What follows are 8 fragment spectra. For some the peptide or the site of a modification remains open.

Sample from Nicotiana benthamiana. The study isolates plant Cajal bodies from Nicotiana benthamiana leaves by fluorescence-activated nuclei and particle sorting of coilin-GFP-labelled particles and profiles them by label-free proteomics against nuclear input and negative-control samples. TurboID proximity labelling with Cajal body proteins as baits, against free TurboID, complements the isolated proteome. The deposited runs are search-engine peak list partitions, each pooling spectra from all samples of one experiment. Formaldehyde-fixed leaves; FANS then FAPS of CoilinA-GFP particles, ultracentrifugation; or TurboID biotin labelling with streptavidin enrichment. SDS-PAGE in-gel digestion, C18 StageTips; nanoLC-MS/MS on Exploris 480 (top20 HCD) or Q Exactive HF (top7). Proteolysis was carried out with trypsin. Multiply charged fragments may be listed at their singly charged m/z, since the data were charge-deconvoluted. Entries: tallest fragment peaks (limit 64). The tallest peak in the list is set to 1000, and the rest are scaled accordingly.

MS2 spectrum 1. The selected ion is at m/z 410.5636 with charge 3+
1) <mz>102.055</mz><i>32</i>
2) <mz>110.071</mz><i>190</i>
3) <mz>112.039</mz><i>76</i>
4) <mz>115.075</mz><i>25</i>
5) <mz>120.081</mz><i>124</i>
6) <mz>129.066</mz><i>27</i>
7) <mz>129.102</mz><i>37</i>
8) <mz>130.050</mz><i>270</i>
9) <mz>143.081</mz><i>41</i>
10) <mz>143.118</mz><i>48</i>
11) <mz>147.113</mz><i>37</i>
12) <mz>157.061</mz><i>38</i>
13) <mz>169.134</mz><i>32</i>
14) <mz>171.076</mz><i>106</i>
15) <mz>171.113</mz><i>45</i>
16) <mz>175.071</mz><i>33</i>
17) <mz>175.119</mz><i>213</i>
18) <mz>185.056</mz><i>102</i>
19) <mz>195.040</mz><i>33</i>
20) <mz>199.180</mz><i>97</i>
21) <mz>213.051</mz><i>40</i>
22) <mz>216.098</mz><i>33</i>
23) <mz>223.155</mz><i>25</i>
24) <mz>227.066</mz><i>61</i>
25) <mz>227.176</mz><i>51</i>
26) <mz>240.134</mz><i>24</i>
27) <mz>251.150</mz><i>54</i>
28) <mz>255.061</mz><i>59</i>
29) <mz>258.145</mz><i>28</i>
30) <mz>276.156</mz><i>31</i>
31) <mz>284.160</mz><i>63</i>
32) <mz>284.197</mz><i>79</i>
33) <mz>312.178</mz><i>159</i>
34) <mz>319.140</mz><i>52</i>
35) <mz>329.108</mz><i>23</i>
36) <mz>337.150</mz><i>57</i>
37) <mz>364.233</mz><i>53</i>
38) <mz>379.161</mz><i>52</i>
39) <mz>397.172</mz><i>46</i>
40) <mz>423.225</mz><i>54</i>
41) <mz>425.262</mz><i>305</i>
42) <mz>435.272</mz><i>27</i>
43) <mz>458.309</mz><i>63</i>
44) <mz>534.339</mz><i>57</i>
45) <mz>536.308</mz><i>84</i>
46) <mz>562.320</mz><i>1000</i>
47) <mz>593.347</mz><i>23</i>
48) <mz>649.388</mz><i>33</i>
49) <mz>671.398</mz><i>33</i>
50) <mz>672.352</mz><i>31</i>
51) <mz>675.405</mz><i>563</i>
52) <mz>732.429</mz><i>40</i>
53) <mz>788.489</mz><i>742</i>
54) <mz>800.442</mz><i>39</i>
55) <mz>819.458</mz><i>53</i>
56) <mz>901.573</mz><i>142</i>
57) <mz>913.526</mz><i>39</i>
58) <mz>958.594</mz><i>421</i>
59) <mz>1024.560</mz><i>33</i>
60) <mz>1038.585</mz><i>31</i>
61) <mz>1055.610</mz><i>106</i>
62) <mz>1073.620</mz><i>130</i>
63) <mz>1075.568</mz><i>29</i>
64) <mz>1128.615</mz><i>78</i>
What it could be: no confident match

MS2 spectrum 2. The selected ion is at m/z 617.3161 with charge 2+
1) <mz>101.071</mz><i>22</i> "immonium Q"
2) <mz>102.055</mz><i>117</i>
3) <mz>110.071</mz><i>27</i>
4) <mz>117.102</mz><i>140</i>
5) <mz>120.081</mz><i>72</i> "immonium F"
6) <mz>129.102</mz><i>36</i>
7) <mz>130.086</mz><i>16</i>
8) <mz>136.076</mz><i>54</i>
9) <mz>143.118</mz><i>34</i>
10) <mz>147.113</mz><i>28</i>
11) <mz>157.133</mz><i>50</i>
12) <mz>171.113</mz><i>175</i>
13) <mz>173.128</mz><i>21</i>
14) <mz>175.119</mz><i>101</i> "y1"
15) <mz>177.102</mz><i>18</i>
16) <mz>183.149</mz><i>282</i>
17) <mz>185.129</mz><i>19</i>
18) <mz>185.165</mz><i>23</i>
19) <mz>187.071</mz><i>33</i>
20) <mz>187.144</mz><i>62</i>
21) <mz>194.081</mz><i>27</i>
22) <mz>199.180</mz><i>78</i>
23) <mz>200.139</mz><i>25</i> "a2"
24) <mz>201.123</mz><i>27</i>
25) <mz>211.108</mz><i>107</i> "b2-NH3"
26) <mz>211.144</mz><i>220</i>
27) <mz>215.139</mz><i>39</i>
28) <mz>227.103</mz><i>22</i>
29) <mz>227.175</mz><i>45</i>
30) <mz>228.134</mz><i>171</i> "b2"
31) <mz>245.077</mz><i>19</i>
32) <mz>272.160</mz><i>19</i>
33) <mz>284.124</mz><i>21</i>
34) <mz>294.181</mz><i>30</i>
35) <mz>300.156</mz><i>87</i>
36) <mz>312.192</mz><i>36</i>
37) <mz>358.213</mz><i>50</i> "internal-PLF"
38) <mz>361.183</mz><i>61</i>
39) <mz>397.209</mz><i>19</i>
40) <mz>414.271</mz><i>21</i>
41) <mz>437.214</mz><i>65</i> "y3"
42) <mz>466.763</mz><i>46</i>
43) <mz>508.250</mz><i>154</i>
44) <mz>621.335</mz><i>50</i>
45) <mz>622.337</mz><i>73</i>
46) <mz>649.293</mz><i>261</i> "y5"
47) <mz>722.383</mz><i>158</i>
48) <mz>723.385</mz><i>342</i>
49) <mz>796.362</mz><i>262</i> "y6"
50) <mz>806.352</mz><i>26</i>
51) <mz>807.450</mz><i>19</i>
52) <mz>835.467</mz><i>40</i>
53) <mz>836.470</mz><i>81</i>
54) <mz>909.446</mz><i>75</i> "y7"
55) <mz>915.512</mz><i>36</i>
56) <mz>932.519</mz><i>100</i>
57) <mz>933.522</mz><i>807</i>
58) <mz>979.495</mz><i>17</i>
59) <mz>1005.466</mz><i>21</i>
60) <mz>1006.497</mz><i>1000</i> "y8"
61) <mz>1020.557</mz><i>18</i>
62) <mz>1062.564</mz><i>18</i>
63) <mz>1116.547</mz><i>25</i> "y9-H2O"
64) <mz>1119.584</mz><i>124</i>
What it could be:
1) VQPLFPDFDR (95%)
Modifications: none; Error: -1.1 ppm

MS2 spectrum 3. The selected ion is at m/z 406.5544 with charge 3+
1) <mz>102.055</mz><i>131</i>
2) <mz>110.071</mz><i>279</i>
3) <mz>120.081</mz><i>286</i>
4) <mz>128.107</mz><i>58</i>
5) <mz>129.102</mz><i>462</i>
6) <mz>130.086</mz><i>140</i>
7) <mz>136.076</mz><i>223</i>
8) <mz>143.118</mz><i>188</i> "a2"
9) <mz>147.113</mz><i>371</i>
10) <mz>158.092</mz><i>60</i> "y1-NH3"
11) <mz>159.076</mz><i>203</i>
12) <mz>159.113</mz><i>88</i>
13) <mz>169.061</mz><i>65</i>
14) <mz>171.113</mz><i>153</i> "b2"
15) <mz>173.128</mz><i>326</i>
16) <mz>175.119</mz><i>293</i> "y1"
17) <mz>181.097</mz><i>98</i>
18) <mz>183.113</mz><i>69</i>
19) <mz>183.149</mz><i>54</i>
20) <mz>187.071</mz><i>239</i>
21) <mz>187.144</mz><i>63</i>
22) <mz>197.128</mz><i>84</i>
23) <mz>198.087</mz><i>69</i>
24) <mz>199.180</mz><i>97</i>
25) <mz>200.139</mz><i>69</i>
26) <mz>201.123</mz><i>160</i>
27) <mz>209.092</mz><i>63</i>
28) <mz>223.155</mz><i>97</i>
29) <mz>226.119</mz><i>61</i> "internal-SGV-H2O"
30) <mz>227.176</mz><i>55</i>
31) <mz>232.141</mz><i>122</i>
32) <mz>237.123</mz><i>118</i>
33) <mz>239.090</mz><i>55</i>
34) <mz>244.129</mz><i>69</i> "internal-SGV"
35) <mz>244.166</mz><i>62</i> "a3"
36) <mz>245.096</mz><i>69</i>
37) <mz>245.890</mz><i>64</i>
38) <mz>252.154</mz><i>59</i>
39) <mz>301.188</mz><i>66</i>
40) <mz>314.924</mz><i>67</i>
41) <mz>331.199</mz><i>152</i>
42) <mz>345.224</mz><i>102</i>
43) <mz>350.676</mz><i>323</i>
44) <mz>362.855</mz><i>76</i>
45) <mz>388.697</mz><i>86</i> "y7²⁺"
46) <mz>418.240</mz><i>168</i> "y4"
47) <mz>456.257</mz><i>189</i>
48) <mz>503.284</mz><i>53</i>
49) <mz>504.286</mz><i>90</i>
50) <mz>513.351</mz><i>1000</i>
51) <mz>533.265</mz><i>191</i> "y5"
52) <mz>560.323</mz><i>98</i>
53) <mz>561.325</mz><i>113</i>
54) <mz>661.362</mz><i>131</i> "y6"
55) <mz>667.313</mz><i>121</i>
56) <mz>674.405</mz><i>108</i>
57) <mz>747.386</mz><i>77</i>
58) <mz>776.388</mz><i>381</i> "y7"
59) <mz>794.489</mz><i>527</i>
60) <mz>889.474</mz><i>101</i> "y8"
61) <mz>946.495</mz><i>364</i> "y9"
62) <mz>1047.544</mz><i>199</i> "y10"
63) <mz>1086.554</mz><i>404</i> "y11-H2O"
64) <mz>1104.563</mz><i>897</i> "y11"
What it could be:
1) IGTGIDKDSGVR (99%)
Modifications: none; Error: +0.2 ppm; Protein: Transcription factor GTE4 isoform X1 (LOC107809455, A0A1S4BL15)

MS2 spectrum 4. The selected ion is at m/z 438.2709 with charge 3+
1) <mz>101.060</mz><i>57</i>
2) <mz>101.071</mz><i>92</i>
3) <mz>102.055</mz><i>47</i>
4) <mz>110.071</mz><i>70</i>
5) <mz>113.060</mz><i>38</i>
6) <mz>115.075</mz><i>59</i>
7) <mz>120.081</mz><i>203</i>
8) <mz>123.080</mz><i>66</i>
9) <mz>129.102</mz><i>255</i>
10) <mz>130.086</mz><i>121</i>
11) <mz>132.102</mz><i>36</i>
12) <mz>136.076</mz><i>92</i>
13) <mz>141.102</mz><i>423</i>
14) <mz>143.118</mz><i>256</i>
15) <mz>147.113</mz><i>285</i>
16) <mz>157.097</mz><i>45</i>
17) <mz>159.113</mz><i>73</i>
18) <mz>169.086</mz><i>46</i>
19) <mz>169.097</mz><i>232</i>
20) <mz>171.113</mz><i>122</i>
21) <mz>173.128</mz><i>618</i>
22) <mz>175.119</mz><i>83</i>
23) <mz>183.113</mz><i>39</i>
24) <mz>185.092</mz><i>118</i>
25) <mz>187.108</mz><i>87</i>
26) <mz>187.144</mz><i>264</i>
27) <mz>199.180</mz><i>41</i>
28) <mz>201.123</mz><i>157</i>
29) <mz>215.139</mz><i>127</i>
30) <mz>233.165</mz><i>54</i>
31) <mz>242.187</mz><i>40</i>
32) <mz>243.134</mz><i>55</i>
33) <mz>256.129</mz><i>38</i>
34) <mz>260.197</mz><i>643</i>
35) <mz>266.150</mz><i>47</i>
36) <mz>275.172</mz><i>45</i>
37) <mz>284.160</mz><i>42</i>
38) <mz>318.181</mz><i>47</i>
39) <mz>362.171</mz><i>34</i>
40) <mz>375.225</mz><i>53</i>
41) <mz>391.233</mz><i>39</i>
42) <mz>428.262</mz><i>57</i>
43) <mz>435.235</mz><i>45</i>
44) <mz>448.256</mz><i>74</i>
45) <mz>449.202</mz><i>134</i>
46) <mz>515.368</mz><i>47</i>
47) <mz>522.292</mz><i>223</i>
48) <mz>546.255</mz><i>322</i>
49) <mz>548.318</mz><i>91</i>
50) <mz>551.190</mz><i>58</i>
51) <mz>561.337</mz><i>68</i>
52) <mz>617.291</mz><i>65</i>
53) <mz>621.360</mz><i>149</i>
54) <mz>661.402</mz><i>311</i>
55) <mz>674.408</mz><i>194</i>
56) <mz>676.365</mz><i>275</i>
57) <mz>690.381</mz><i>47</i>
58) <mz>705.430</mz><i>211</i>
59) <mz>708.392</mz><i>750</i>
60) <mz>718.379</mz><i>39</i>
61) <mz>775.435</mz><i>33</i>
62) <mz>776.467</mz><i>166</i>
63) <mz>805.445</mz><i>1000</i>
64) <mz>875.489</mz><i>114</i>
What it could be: none found

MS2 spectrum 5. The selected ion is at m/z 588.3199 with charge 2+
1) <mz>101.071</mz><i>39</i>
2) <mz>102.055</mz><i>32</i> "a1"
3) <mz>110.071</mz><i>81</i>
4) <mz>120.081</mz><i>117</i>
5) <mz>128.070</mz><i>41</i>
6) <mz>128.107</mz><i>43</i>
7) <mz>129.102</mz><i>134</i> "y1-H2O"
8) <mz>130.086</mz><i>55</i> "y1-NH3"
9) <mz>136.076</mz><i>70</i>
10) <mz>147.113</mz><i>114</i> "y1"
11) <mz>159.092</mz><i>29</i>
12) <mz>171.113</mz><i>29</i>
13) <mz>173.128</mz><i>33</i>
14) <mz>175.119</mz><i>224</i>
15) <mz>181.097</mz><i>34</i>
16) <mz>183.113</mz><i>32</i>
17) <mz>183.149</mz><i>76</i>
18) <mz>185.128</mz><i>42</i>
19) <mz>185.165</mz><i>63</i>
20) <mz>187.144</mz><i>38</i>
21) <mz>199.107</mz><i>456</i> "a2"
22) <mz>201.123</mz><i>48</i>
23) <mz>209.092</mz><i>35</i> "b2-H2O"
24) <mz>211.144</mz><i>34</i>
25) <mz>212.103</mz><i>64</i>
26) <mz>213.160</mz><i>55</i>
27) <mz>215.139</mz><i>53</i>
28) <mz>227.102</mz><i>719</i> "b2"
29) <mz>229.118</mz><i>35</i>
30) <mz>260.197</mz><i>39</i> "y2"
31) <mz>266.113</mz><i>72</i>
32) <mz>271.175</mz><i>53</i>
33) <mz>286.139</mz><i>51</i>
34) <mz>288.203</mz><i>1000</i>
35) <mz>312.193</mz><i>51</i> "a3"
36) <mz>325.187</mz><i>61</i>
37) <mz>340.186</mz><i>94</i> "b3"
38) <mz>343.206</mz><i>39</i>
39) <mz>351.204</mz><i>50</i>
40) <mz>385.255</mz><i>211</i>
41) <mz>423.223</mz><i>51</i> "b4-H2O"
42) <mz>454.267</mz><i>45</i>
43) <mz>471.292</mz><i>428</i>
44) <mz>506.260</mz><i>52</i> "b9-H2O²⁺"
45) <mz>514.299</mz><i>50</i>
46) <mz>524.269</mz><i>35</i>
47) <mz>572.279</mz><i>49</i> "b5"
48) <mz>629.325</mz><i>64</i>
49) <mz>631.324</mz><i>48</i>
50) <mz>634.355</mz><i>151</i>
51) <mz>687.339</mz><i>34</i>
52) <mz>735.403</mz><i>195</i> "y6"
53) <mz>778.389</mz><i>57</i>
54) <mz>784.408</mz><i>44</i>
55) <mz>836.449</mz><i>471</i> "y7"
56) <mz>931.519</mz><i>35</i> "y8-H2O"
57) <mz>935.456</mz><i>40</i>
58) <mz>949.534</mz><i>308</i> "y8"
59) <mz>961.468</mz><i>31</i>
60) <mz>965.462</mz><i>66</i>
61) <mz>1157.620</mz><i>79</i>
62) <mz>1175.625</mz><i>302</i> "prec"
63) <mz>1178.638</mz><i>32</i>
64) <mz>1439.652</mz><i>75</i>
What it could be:
1) EPLTMMGRLK (75%)

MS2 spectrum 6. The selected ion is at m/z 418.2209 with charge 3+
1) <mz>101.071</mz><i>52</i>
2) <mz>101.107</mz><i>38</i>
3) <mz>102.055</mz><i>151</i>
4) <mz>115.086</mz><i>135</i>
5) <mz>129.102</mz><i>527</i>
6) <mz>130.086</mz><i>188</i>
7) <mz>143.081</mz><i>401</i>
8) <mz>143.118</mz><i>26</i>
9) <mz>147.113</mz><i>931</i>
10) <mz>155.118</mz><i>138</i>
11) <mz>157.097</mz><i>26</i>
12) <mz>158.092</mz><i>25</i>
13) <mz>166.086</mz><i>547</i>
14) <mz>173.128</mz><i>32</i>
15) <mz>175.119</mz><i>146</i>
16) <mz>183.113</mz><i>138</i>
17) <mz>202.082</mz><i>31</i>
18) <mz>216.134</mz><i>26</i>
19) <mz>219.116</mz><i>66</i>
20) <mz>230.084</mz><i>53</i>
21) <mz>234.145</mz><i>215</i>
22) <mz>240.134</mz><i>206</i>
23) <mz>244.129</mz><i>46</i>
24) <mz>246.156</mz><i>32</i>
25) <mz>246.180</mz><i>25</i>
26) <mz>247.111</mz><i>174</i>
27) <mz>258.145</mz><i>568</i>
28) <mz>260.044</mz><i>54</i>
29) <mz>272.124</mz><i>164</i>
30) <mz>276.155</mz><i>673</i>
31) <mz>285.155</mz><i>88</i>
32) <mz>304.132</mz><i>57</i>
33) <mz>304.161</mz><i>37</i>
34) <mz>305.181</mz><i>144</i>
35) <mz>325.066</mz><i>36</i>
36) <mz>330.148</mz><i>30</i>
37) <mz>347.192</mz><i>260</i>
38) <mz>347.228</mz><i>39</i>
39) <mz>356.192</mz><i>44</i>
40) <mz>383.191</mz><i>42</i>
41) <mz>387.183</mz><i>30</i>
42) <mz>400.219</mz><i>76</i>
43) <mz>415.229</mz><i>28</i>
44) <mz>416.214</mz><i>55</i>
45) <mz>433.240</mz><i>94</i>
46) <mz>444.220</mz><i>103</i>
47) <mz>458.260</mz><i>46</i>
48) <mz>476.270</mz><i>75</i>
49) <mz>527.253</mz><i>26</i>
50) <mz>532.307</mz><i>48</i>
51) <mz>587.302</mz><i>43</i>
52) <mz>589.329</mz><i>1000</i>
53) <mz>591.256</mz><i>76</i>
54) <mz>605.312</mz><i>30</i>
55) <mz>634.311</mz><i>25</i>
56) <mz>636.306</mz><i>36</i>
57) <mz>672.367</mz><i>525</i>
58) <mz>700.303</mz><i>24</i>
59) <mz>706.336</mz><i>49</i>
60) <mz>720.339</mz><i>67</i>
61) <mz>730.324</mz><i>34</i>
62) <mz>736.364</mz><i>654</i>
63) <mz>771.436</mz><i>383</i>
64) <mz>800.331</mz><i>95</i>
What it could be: no reliable match

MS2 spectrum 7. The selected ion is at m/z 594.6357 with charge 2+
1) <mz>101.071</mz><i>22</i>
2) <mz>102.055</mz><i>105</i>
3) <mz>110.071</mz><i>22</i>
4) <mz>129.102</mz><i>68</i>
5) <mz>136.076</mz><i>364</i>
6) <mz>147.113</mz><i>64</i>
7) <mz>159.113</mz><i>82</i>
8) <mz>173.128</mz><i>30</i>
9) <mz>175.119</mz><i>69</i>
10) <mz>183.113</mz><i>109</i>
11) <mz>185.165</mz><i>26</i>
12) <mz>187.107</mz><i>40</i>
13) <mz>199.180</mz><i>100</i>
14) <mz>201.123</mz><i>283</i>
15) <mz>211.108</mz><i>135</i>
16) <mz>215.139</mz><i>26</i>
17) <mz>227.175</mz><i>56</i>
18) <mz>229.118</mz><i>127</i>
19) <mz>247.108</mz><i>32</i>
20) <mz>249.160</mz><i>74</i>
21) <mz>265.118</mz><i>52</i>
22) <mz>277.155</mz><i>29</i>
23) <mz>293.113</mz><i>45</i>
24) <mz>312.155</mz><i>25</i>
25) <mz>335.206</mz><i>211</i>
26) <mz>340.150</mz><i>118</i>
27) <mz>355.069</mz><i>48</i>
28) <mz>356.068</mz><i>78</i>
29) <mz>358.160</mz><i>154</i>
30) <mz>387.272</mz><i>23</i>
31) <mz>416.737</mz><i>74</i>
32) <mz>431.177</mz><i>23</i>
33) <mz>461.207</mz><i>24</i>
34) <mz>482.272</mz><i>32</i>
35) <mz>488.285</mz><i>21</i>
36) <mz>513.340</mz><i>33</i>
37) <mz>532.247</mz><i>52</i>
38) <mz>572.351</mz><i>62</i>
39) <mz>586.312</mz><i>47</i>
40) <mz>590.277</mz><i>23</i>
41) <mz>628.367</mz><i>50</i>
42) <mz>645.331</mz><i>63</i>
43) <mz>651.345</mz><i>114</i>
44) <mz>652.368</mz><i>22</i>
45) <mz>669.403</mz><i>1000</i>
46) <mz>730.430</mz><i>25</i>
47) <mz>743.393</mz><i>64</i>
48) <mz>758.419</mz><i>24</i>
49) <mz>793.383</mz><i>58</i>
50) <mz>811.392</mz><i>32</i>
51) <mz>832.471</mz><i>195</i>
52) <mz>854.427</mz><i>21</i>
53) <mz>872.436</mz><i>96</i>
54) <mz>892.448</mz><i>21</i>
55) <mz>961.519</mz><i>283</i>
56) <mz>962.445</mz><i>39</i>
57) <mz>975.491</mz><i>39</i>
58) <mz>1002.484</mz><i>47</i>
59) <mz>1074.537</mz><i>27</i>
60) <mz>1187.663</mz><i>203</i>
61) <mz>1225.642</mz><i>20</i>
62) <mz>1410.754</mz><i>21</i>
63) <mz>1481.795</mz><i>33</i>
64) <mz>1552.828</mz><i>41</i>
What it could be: no confident match

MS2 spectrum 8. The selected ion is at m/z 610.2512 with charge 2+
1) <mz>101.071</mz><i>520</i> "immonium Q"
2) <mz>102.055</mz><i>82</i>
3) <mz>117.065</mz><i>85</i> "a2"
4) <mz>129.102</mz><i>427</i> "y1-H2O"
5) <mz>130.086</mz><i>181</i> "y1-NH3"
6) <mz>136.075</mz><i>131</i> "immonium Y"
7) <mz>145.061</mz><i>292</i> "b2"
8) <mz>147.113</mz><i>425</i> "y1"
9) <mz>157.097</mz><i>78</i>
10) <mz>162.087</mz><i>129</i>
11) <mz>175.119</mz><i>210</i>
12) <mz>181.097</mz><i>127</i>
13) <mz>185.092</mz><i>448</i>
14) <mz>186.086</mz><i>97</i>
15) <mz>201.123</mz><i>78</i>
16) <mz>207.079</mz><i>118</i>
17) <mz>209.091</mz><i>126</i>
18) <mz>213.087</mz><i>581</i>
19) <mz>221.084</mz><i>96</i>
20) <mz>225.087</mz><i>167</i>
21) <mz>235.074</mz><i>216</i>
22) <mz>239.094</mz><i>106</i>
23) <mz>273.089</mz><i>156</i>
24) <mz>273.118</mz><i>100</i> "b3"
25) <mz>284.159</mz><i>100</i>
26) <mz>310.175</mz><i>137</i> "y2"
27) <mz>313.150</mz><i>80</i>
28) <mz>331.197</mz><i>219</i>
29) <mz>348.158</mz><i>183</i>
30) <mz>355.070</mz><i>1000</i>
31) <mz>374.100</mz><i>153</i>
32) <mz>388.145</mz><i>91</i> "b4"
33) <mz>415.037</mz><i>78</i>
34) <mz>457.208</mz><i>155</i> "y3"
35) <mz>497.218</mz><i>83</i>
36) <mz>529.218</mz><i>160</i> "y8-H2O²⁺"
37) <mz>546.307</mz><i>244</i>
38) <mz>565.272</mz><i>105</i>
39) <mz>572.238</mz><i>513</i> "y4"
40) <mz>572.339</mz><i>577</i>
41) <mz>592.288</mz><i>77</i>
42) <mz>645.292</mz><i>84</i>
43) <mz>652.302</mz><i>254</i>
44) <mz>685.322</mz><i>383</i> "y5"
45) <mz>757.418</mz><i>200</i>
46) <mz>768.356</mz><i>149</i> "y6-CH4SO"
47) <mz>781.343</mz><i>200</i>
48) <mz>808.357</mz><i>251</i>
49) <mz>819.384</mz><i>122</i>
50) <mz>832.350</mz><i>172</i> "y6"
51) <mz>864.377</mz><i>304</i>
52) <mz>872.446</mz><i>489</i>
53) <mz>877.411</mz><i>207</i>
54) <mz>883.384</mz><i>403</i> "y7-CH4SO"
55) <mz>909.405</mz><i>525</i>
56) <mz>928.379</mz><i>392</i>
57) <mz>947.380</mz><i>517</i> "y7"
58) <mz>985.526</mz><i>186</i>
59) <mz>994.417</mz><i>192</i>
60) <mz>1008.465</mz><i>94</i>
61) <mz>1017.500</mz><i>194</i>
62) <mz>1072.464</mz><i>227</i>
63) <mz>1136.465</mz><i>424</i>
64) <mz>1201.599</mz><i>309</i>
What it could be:
1) SGQDM(ox)IDM(ox)YK (99%)
Modifications: oxidation on M5 and oxidation on M8; Error: -1.5 ppm